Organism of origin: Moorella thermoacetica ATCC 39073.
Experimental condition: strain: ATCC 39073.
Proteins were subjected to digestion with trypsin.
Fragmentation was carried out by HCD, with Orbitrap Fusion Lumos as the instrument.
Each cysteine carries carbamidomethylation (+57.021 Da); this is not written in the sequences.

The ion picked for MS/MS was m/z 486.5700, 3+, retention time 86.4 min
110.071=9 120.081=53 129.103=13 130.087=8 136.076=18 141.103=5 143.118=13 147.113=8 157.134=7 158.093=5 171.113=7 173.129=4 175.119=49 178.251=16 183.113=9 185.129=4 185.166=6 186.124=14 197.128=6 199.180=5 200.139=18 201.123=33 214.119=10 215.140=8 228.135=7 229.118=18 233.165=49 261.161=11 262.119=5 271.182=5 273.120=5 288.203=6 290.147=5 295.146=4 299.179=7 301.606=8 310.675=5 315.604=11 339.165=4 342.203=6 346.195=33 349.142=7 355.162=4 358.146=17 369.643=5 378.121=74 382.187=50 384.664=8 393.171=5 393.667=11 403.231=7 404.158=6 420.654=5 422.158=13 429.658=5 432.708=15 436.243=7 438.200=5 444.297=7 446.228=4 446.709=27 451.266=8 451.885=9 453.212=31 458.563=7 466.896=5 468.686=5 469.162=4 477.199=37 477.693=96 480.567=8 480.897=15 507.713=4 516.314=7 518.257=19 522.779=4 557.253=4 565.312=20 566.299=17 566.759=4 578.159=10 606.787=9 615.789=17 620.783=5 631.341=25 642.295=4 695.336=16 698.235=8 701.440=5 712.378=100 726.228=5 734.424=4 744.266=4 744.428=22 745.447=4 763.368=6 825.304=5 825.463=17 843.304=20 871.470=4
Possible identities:
* NIVVLADEIYDR plus a calcium ion in place of two protons (+37.947 Da), site not determined: probable
Measured neutral mass: 1456.688 Da
Peaks accounted for: 136.076 (imm(Y)) | 158.093 (y1-NH3) | 175.119 (y1) | 200.139 (a2) | 228.135 (b2) | 273.120 (y2-NH3) | 290.147 (y2) | 339.165 (y5-H2O^2) | 453.212 (y3) | 480.567 (prec-H2O^3) | 480.897 (prec-NH3^3) | 507.713 (y8-H2O^2) | 557.253 (y9-H2O^2) | 566.299 (y4) | 606.787 (y10-H2O^2) | 615.789 (y10^2) | 695.336 (y5) | 763.368 (b7)